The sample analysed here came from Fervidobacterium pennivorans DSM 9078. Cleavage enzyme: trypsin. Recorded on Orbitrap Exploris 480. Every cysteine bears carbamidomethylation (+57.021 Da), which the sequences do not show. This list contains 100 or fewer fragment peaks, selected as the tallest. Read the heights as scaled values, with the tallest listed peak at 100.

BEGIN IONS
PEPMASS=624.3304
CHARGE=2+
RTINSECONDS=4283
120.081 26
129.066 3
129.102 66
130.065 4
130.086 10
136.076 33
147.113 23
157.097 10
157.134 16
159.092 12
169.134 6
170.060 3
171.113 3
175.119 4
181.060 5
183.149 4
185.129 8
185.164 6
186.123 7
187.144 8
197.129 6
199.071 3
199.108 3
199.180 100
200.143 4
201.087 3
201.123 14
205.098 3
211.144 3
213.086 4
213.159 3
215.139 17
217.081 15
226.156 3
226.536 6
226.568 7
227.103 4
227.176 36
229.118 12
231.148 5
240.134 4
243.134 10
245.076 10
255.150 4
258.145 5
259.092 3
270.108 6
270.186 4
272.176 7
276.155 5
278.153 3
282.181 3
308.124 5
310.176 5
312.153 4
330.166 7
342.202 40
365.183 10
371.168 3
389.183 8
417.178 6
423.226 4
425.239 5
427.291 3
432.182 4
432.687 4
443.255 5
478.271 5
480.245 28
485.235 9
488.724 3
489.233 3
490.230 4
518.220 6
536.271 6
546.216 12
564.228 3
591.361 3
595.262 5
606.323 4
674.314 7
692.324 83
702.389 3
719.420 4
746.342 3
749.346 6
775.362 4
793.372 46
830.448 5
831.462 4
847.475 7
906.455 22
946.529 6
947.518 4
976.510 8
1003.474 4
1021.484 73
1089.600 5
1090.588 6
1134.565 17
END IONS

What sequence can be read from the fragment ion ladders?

Precursor neutral mass is 1246.646 Da (m/z 624.3304, charge state 2+).

y series from the C-terminal end, starting value H2O + H+ (19.018):
y1 147.113: +128.095 = K
y2 276.155: +129.042 = E
y3 423.226: +147.071 = F
y4 480.245: +57.019 = G
y6 692.324: +212.079 = a mass that would fit D + P
y7 793.372: +101.048 = T
y8 906.455: +113.083 = L/I
y9 1021.484: +115.029 = D
y10 1134.565: +113.081 = L/I
From: last y ion; to: whole peptide (MH+); difference: 113.09 = L/I

b ladder, read from the N-terminal end, beginning with a proton (1.007):
b2 227.176: +226.169 = perhaps L/I + L/I
b3 342.202: +115.026 = D

Reading, N- to C-terminus: LLDLT(212.079 Da)GFEK (unresolved stretches are given as masses). Each L may be isoleucine.

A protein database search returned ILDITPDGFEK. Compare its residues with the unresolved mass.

PD accounts for the 212.079 gap (calc. 212.080).
Calculated mass 1246.645 Da; observed 1246.646 Da.

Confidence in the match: very high
Annotation: 120.081 immonium F; 129.102 y1-H2O; 130.086 y1-NH3; 147.113 y1; 171.113 internal TP-CO; 187.144 internal IT-CO; 197.129 internal IT-H2O; 199.108 internal TP; 199.180 a2; 201.123 internal LD-CO; 205.098 internal GF; 213.086 internal PD; 215.139 internal IT; 227.176 b2; 229.118 internal LD; 258.145 y2-H2O; 270.108 internal PDG; 276.155 y2; 312.153 internal DIT-H2O; 330.166 internal DIT; 342.202 b3; 417.178 internal PDGF; 423.226 y3; 480.245 y4; 546.216 internal PDGFE; 674.314 y6-H2O; 692.324 y6; 775.362 y7-H2O; 793.372 y7; 906.455 y8; 1003.474 y9-H2O; 1021.484 y9; 1134.565 y10
Probable second peptide in the scan: GVLEQQLLSMK, charge 2, m/z 623.35; its peaks: 157.097 b2; 278.153 y2; 365.183 y3; 478.271 y4; 847.475 y7; 976.510 y8; 1089.600 y9